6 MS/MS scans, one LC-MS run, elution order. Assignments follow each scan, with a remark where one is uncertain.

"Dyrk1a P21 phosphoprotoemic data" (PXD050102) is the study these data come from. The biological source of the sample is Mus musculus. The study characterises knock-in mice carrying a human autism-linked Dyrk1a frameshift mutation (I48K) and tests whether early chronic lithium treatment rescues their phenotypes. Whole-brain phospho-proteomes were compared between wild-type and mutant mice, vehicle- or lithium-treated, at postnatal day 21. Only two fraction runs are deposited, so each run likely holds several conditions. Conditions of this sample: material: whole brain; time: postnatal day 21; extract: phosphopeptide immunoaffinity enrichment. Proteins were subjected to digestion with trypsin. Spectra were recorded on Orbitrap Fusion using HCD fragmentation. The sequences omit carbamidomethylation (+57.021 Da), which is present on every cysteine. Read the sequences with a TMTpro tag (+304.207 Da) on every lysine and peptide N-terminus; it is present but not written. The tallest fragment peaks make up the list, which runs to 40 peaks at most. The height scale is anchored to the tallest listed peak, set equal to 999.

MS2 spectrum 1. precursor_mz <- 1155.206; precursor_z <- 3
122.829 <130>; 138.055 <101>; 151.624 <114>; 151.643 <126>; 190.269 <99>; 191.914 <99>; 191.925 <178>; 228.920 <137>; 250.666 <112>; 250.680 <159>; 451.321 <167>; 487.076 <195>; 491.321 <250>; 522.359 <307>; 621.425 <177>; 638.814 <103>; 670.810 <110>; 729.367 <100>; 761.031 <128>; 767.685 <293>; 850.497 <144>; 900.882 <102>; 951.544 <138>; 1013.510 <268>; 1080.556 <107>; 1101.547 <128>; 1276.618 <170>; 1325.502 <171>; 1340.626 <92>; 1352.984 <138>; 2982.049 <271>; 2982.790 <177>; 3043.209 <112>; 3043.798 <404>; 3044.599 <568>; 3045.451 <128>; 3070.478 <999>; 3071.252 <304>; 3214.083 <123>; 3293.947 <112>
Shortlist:
  GM(ox)HM(ox)HQVGGS(ph)PPASSTSSCSLTNDVAK [60%]
Observed mass: 3462.596 Da
Peak assignments: y2 at 522.359, y17^2 at 1013.510, y3 at 621.425, y1 at 451.321, y5 at 850.497, y6 at 951.544, b10-98^2 at 670.810, b4-64 at 729.367, b10-98 at 1340.626

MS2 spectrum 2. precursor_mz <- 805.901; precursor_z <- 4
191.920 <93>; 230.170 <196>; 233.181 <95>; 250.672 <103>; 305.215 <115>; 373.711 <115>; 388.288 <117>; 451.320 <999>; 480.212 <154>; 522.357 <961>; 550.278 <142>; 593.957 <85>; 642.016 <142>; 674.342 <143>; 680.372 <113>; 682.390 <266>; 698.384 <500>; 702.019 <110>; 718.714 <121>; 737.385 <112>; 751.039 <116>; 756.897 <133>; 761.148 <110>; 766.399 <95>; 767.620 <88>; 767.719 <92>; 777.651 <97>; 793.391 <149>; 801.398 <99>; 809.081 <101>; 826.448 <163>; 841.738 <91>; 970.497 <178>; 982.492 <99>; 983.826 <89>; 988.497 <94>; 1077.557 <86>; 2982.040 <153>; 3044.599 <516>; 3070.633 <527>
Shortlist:
  RS(ph)SEDKQEM(ox)LQTEGSQCAK [50%]
  RSS(ph)EDKQEM(ox)LQTEGSQCAK [40%]
Observed mass: 3219.575 Da
Peak assignments (top candidate): y1 at 451.320, y2 at 522.357, y3 at 682.390, b5^2 at 480.212, b8^3 at 550.278, b4-98^2 at 373.711, intact tag at 305.215, parent-18^4 at 801.398

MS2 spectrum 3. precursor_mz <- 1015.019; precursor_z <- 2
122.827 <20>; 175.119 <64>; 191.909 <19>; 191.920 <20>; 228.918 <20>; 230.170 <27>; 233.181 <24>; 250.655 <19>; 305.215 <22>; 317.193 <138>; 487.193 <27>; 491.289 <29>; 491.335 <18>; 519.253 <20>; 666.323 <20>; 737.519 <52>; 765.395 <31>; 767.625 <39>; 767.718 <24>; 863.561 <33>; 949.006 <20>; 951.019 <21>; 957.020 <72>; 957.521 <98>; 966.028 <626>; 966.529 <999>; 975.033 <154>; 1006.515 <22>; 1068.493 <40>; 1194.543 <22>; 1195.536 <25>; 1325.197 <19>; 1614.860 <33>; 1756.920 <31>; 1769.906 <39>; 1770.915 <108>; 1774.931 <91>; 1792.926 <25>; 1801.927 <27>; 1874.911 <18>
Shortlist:
  KGS(ph)SSEVFSDAAR [95%]
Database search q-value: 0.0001
Observed mass: 2028.023 Da
Peak assignments: parent-98^2 iso1 at 966.529, parent-98^2 at 966.028, y3 at 317.193, y1 at 175.119, b1 at 737.519, y10 at 1068.493, b3-98 at 863.561, b10-98 at 1614.860, b12-98 at 1756.920, y7 at 765.395, y12-98 iso1 at 1195.536, y12-98 at 1194.543, intact tag at 305.215, parent-17^2 at 1006.515, y6 at 666.323, y5 at 519.253

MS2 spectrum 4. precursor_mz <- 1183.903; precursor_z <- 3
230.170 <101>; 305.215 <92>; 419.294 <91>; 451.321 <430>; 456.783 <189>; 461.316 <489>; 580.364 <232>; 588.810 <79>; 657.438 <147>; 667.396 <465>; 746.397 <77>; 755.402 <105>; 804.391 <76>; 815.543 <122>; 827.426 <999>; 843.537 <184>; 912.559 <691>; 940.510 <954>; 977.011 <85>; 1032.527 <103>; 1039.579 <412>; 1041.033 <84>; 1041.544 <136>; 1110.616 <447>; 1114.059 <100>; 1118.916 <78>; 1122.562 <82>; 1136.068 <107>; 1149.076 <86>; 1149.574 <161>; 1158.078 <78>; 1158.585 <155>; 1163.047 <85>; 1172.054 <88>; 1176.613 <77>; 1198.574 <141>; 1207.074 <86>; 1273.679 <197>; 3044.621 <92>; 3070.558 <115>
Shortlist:
  RPVSVS(ph)PS(ph)SSQEISENQYAVICSEK [90%]
Observed mass: 3548.687 Da
Peak assignments: y4 at 827.426, y5 at 940.510, b6-98 at 912.559, b1 at 461.316, y3 at 667.396, y7 at 1110.616, y1 at 451.321, y6 at 1039.579, y2 at 580.364, y8 at 1273.679, b6-98^2 at 456.783, b5 at 843.537, b3 at 657.438, a5 at 815.543, intact tag at 305.215, b19-98^2 at 1207.074, b8-98^2 at 588.810, b8-98 at 1176.613, b12-98^2 at 804.391

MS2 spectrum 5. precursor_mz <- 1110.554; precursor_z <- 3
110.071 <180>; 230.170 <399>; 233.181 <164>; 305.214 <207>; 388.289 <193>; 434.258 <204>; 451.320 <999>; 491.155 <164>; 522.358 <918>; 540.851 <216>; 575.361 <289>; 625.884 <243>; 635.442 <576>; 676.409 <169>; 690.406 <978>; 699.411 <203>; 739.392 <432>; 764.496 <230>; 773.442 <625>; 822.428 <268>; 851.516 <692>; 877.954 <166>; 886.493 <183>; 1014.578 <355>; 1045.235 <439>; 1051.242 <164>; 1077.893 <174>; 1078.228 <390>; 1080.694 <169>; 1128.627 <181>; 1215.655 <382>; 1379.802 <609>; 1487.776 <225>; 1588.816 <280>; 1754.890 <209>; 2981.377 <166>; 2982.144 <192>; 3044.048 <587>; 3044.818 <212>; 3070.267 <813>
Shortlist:
  ETKLS(ph)TEPS(ph)PEFSNYSEIAK [95%]
Observed mass: 3328.640 Da
Peak assignments: y1 at 451.320, b7-98^2 at 690.406, y2 at 522.358, y5 at 851.516, b7-98 at 1379.802, y3 at 635.442, b7^2 at 739.392, parent-98^3 iso1 at 1078.228, y8 at 1215.655, y6 at 1014.578, b5-98^2 at 575.361, y11 at 1588.816, b9-98^2 at 822.428, b6-98^2 at 625.884, b4^2 at 540.851, y13-98 at 1754.890, intact tag at 305.214, b1 at 434.258, y7 at 1128.627, parent-98^3 at 1077.893, b4 at 1080.694, y13-98^2 at 877.954, int. EPS(ph)P at 491.155

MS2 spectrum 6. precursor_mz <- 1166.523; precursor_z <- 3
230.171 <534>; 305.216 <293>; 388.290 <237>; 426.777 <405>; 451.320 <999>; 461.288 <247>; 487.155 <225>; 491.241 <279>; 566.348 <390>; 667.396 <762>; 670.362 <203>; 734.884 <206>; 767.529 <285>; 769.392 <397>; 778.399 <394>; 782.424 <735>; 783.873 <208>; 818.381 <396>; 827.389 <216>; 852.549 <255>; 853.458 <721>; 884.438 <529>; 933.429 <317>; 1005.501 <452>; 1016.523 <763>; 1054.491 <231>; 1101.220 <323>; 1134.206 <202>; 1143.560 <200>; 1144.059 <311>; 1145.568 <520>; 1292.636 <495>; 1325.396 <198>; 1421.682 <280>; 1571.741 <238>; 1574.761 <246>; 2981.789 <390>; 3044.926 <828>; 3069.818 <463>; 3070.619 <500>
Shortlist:
  KDS(ph)EGYS(ph)ESPDLEFEYADTDK [45%]
  KDS(ph)EGY(ph)SESPDLEFEYADTDK [40%]
  KDSEGY(ph)S(ph)ESPDLEFEYADTDK [5%]
  KDS(ph)EGYSES(ph)PDLEFEYADTDK [5%]
Observed mass: 3496.547 Da
Peak assignments (top candidate): y1 at 451.320, y6 at 1016.523, y3 at 667.396, y4 at 782.424, y5 at 853.458, y7 at 1145.568, y8 at 1292.636, b2^2 at 426.777, y2 at 566.348, b11-98^2 at 933.429, intact tag at 305.216, y9 at 1421.682, b2 at 852.549, b3-98^2 at 461.288, b13-98^2 at 1054.491, b9-98^2 at 827.389, b8-98^2 at 783.873